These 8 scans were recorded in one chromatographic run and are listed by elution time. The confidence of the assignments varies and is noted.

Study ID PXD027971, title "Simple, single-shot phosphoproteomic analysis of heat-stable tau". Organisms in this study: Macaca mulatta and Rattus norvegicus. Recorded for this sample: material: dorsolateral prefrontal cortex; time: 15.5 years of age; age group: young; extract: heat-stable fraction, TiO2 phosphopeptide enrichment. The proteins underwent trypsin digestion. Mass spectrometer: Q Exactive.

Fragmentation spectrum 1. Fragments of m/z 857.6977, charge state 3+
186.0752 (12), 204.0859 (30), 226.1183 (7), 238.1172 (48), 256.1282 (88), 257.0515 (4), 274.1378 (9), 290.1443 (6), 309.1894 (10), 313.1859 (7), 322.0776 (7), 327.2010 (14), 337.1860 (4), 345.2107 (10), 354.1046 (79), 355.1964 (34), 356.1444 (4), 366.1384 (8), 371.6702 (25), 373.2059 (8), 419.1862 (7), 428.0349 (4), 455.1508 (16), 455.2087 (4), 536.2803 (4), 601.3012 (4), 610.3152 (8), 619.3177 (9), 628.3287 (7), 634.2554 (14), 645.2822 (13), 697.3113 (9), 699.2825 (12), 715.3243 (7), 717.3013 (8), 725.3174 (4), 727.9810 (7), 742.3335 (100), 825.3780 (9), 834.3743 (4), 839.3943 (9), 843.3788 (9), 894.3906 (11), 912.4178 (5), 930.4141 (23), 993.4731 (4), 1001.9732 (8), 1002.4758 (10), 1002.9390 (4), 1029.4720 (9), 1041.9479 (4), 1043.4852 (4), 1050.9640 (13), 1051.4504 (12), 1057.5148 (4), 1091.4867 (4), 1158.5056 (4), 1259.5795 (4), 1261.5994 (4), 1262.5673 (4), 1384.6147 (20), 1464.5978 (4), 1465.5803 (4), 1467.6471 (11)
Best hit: ATTVPGS[Phospho]PSKT[Phospho]PEEVSTPPEEDR
P(correct): 75%
Other candidates: ATTVPGSPS[Phospho]KT[Phospho]PEEVSTPPEEDR (10%); ATTVPGS[Phospho]PS[Phospho]KTPEEVSTPPEEDR (10%)
The fragments leave the site open.
Ion assignments under the best match: 742.3335 y6 | 256.1282 b3-H2O | 355.1964 b4-H2O | 371.6702 y6²⁺ | 930.4141 y8 | 1384.6147 y12 | 634.2554 b12-NH3²⁺ | 645.2822 y5 | 1467.6471 y13-H3PO4 | 345.2107 a4 | 274.1378 b3 | 1029.4720 y9 | 843.3788 y7 | 373.2059 b4 | 313.1859 internal-PSK | 419.1862 y3 | 322.0776 internal-PGS[Phospho] | 290.1443 y2 | 455.2087 internal-PEEV | 356.1444 internal-PEE

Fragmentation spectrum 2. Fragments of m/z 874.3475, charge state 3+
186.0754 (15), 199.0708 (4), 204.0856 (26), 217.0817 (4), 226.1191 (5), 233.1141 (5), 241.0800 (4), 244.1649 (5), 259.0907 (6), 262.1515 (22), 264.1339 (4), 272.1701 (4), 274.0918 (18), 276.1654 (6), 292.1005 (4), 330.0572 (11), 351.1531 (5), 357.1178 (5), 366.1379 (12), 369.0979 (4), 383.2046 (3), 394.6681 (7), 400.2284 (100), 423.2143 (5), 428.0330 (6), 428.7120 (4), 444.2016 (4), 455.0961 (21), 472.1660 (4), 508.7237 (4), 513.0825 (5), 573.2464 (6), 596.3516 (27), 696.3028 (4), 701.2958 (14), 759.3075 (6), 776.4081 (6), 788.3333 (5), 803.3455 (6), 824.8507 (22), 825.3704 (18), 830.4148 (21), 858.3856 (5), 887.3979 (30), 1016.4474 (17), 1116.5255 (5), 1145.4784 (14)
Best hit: REHYDSVEESSES[Phospho]ENS[Phospho]PVPQR
P(correct): 50%
Other candidates: REHYDSVEESS[Phospho]ESENS[Phospho]PVPQR (25%); REHYDSVEES[Phospho]SESENS[Phospho]PVPQR (15%)
The fragments leave the site open.
Ion assignments under the best match: 400.2284 y3 | 887.3979 b7 | 596.3516 y5 | 1016.4474 b8 | 701.2958 b5 | 1145.4784 b9 | 394.6681 b6²⁺ | 573.2464 b9²⁺ | 759.3075 b13-H3PO4²⁺ | 259.0907 internal-EE | 788.3333 b6 | 226.1191 internal-PQ | 351.1531 b5²⁺ | 423.2143 b3 | 241.0800 internal-EE-H2O | 217.0817 internal-ES | 508.7237 b8²⁺ | 444.2016 b7²⁺ | 199.0708 internal-ES-H2O | 383.2046 y3-NH3

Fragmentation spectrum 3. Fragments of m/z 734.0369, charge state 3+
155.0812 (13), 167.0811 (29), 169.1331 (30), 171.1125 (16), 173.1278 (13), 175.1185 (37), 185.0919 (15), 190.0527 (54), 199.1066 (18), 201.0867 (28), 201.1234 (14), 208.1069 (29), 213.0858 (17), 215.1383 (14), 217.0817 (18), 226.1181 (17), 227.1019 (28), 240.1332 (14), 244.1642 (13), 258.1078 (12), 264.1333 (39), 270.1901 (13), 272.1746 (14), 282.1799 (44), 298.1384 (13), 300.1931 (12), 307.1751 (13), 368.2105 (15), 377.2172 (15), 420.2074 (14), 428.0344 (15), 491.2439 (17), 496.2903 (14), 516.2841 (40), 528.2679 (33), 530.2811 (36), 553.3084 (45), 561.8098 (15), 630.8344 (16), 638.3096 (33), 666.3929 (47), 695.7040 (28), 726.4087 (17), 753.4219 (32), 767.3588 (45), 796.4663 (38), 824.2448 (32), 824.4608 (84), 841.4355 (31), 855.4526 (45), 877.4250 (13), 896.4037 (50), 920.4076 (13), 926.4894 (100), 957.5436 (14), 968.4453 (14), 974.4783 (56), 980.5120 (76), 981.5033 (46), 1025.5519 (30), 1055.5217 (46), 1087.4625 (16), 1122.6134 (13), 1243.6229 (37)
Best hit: RLPEGISASS[Phospho]PVAEEHSLIK
P(correct): 75%
Other candidates: RLPEGISAS[Phospho]SPVAEEHSLIK (25%)
The fragments leave the site open.
Ion assignments under the best match: 926.4894 y8 | 824.4608 b8 | 980.5120 b10-H3PO4 | 666.3929 b6 | 553.3084 b5 | 855.4526 y7 | 796.4663 a8 | 175.1185 b3-H2O²⁺ | 753.4219 b7 | 1025.5519 y9 | 726.4087 y6 | 561.8098 y10²⁺ | 368.2105 b7-H2O²⁺ | 377.2172 b7²⁺ | 240.1332 b4-NH3²⁺ | 496.2903 b4 | 270.1901 b2 | 1122.6134 y10

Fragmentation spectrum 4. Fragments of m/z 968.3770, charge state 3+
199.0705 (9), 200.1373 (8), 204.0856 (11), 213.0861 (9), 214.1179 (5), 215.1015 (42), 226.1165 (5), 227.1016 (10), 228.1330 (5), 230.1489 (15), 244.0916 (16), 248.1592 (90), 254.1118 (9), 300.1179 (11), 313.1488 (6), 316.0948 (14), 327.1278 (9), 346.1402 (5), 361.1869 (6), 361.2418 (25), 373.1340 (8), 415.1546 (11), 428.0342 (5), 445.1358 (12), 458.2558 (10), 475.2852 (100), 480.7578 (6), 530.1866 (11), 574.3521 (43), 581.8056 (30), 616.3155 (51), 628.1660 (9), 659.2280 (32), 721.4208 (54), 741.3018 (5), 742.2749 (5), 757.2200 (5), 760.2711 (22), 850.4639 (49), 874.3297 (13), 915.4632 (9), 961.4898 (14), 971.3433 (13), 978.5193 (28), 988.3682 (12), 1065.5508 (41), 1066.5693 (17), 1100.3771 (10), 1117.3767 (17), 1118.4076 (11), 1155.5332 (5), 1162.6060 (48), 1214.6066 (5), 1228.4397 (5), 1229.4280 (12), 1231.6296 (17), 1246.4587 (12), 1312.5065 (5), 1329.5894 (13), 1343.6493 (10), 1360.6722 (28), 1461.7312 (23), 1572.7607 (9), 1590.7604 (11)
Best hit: DVMS[Phospho]DETNNEETES[Phospho]PSQEFVNITK
P(correct): 95%
Modified residues: phosphorylation on S4 and phosphorylation on S14 | Elemental formula: C112H177N29O55P2S | Theoretical neutral mass: 2902.1141 Da | Mass error: -1.7 ppm
Ion assignments: 475.2852 y4 | 248.1592 y2 | 721.4208 y6 | 616.3155 y11-H3PO4²⁺ | 850.4639 y7 | 1162.6060 y10 | 574.3521 y5 | 215.1015 b2 | 1065.5508 y9 | 659.2280 b6-H3PO4 | 581.8056 y10²⁺ | 978.5193 y8 | 1360.6722 y12-H3PO4 | 361.2418 y3 | 760.2711 b7-H3PO4 | 1231.6296 y11-H3PO4 | 244.0916 internal-NE | 230.1489 y2-H2O | 961.4898 y8-NH3 | 988.3682 b9-H3PO4 | 1590.7604 y14-H3PO4 | 530.1866 b5-H3PO4 | 458.2558 y4-NH3 | 628.1660 b5 | 373.1340 internal-NEE | 200.1373 internal-NI-CO | 480.7578 y8-H2O²⁺ | 313.1488 internal-PSQ | 361.1869 internal-FVN | 214.1179 internal-VN | 346.1402 b3 | 228.1330 internal-NI

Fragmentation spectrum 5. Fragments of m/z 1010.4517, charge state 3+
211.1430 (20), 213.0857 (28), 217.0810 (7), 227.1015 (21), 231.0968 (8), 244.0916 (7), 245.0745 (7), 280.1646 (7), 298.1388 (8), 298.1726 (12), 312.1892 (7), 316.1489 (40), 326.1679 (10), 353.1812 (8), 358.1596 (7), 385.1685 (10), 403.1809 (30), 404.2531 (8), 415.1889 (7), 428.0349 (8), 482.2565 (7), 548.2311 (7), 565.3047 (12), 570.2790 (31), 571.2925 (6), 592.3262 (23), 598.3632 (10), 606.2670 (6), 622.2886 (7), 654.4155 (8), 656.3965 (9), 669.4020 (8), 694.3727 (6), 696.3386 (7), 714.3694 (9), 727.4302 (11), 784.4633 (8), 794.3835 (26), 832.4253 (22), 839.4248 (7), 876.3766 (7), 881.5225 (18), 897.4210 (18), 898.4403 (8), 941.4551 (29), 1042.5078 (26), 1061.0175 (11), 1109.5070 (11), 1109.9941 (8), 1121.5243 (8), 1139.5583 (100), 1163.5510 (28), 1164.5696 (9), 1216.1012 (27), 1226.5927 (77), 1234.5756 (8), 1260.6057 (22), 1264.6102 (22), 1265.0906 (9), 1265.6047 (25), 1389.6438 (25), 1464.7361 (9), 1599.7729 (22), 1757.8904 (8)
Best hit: SDISPLTPRES[Phospho]S[Phospho]PLYSPTFSDSTSAVK
P(correct): 80%
Other candidates: SDISPLT[Phospho]PRESS[Phospho]PLYSPTFSDSTSAVK (10%); anything else (10%)
The fragments leave the site open.
Ion assignments under the best match: 1139.5583 y11 | 1226.5927 y12 | 316.1489 b3 | 570.2790 y11²⁺ | 403.1809 b4 | 941.4551 y9 | 1042.5078 y10 | 794.3835 y8 | 1389.6438 y13 | 592.3262 y6 | 1599.7729 y15 | 211.1430 internal-PL | 298.1726 internal-ISP | 1109.5070 y20-H3PO4²⁺ | 385.1685 b4-H2O | 1265.0906 y23-H3PO4²⁺ | 714.3694 b7 | 298.1388 b3-H2O | 404.2531 y4 | 280.1646 internal-ISP-H2O | 312.1892 internal-PLT | 548.2311 internal-PTFSD

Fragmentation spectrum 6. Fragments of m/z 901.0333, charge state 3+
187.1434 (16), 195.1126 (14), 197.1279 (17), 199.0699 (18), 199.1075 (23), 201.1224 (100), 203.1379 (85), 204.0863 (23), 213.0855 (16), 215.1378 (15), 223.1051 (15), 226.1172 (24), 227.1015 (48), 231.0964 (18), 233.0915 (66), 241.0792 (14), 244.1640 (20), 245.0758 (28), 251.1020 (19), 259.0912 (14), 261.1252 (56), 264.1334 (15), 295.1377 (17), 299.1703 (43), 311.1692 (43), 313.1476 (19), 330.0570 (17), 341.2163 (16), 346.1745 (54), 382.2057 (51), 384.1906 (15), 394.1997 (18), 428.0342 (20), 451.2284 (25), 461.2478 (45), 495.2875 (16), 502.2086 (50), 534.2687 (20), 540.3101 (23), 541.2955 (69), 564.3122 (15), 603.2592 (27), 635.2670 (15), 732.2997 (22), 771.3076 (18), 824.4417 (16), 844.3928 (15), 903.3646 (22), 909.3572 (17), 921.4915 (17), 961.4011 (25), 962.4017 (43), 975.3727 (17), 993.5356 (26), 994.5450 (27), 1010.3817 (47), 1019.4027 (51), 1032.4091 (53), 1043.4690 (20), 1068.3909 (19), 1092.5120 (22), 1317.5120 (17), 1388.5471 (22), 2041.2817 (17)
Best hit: DKEETEGNES[Phospho]SEATS[Phospho]PVNAIYSLA
P(correct): 45%
Other candidates: DKEETEGNESS[Phospho]EATS[Phospho]PVNAIYSLA (30%); anything else (25%)
The fragments leave the site open.
Ion assignments under the best match: 203.1379 y2 | 1032.4091 b9 | 382.2057 internal-PVNA | 1019.4027 b19-H3PO4²⁺ | 502.2086 b4 | 227.1015 b2-NH3 | 299.1703 internal-NAI | 311.1692 internal-PVN | 603.2592 b5 | 226.1172 b2-H2O | 732.2997 b6 | 1388.5471 b13-H3PO4 | 903.3646 b8 | 1068.3909 b19²⁺ | 771.3076 b7-H2O | 1317.5120 b12-H3PO4 | 495.2875 internal-PVNAI

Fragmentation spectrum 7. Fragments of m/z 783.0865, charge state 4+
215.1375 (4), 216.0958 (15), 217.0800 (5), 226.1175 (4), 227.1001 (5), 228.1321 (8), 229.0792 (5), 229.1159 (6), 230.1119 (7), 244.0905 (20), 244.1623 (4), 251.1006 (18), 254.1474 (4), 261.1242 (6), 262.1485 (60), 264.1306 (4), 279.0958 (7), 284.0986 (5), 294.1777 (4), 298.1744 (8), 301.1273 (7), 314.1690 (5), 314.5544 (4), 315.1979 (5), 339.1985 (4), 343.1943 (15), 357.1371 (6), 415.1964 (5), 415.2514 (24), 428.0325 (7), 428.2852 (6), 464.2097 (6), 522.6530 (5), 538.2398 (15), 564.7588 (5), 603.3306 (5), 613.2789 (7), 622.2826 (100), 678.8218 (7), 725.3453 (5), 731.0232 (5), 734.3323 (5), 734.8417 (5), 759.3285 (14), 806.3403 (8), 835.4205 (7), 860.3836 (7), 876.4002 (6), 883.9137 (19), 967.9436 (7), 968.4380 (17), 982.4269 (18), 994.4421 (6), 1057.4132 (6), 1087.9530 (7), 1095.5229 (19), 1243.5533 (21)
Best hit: ASALLFS[Phospho]SDEEDQWNIPASQTHSASDSR
P(correct): 50%
Other candidates: ASALLFSS[Phospho]DEEDQWNIPASQTHSASDSR (40%)
The fragments leave the site open.
Ion assignments under the best match: 622.2826 y6 | 262.1485 y2 | 1243.5533 y12 | 244.0905 internal-DQ | 883.9137 y16-H2O²⁺ | 343.1943 b4 | 538.2398 y10²⁺ | 216.0958 internal-SQ | 759.3285 y7 | 228.1321 internal-NI | 230.1119 b3 | 860.3836 y8 | 613.2789 y12-H2O²⁺ | 678.8218 y13²⁺ | 301.1273 internal-WN | 464.2097 y4 | 415.1964 y12³⁺ | 315.1979 a4 | 564.7588 y11-H2O²⁺

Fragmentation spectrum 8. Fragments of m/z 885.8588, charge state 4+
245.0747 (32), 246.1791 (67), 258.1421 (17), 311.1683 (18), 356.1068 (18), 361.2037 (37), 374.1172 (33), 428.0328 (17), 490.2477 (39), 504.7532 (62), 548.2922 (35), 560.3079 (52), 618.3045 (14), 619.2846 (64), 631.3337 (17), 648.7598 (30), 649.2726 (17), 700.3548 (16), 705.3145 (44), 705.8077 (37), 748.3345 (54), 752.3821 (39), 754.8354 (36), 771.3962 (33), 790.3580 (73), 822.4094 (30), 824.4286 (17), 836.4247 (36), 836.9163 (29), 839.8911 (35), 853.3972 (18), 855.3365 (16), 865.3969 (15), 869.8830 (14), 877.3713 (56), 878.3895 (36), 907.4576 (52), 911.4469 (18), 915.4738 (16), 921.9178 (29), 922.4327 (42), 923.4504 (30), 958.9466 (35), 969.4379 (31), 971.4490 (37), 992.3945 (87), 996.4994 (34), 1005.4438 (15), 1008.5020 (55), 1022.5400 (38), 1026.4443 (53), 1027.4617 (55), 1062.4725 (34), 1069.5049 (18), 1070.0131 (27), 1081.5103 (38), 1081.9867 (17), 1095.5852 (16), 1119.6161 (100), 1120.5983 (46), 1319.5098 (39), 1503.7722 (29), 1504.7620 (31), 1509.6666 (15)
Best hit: C[Carbamidomethyl]GS[Phospho]GPVHISGQHLVAVEEDAES[Phospho]EDEEEEDVK
P(correct): 50%
Other candidates: C[Carbamidomethyl]GSGPVHIS[Phospho]GQHLVAVEEDAES[Phospho]EDEEEEDVK (35%); anything else (15%)
The fragments leave the site open.
Ion assignments under the best match: 992.3945 y8 | 790.3580 b8-H3PO4 | 246.1791 y2 | 619.2846 y5 | 877.3713 y7 | 748.3345 y6 | 1319.5098 y11-H3PO4 | 490.2477 y4 | 361.2037 y3 | 705.8077 b13²⁺ | 1062.4725 b20²⁺ | 374.1172 internal-EED | 969.4379 b18²⁺ | 356.1068 internal-EED-H2O | 649.2726 b12²⁺ | 258.1421 internal-ISG | 1509.6666 b14